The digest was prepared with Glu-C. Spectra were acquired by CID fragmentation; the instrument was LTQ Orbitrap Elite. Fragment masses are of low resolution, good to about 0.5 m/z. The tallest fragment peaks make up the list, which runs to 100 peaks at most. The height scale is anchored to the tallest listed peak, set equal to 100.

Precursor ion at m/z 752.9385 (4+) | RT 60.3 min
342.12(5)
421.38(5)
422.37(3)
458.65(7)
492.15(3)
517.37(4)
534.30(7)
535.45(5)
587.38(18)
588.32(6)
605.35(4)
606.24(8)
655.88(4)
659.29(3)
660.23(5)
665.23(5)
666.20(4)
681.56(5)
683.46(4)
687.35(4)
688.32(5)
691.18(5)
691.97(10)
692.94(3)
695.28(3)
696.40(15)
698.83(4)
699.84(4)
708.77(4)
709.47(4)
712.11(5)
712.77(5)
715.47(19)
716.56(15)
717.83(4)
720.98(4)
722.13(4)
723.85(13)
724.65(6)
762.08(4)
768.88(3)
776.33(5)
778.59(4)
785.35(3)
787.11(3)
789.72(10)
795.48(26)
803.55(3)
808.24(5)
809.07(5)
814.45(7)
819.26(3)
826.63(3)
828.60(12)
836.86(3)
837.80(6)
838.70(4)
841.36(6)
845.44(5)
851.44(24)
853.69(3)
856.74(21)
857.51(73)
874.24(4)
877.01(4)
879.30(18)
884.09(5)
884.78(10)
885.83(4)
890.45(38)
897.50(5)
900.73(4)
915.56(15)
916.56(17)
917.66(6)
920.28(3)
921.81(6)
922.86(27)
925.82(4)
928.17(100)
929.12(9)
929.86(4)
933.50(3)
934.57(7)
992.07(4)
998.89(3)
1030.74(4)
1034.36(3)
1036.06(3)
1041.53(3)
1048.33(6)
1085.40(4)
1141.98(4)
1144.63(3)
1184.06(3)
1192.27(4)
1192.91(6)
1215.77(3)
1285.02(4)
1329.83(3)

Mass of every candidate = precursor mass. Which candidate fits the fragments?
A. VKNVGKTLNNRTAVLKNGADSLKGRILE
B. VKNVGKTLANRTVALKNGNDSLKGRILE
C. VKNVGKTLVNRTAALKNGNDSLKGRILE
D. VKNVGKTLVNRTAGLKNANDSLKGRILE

Choice D, VKNVGKTLVNRTAGLKNANDSLKGRILE.

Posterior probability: 99%
Assigned peaks:
| m/z | ion |
|---|---|
| 587.38 | y5 |
| 588.32 | y5+i |
| 715.47 | y6 |
| 723.85 | y20(3+) |
| 795.48 | y22(3+) |
| 828.60 | y7 |
| 879.30 | b25(3+) |
| 915.56 | y8 |
| 928.17 | y26(3+) |
| 1030.74 | y9 |
| 1144.63 | y10 |
| 1215.77 | y11 |
| 1329.83 | y12 |